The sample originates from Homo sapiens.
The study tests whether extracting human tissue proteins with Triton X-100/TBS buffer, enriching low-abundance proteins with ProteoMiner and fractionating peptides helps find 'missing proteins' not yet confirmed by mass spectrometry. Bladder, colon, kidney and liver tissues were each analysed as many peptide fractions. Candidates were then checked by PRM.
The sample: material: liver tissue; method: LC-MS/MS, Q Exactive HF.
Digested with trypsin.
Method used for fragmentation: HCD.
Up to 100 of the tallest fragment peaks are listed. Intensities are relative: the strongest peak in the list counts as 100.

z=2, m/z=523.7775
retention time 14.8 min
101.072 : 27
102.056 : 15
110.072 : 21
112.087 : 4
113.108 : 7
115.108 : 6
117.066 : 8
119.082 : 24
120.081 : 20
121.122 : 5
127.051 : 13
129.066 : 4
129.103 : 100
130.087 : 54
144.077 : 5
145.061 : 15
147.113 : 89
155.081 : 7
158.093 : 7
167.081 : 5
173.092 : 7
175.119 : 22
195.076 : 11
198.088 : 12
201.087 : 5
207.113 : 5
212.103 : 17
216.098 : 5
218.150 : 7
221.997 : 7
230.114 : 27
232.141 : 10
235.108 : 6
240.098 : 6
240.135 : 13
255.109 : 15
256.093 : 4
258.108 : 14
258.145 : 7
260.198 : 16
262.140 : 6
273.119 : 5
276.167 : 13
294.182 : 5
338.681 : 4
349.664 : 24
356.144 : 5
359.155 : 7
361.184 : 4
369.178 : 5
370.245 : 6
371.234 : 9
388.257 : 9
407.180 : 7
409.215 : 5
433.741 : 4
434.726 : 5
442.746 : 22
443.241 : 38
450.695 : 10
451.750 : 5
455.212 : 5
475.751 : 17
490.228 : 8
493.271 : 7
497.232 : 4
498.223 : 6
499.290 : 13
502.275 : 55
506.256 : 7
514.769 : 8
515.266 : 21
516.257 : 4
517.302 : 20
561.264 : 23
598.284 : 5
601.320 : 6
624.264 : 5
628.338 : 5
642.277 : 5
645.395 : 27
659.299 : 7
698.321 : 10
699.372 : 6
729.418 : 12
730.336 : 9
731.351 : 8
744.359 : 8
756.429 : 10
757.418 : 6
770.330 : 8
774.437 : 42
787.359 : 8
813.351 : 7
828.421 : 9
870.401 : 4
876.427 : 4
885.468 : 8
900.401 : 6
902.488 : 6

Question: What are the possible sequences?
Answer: [+43.0058]-TQEKEQIK (prob. 0.99)

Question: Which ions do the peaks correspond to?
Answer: imm Q = 101.072, imm E = 102.056, a1 = 117.066, y1-H2O = 129.103, y1-NH3 = 130.087, b1 = 145.061, y1 = 147.113, b2-H2O = 255.109, b2-NH3 = 256.093, y2 = 260.198, b2 = 273.119, y3-H2O = 370.245, y3-NH3 = 371.234, y3 = 388.257, y7-H2O 2+ = 442.746, y7-NH3 2+ = 443.241, y7 2+ = 451.750, y4-H2O = 499.290, precursor-H2O 2+ = 514.769, precursor-NH3 2+ = 515.266, y4 = 517.302, b5-NH3 = 642.277, y5 = 645.395, b5 = 659.299, y6-H2O = 756.429, y6-NH3 = 757.418, b6-NH3 = 770.330, y6 = 774.437, b6 = 787.359, y7-NH3 = 885.468, y7 = 902.488
Further peaks fit a co-eluting peptide: FSDHAEEGR (2+, m/z 524.23): y1 = 175.119, y2 = 232.141, b2 = 235.108, y3 = 361.184, y4 = 490.228, y5 = 561.264, y6 = 698.321, y7 = 813.351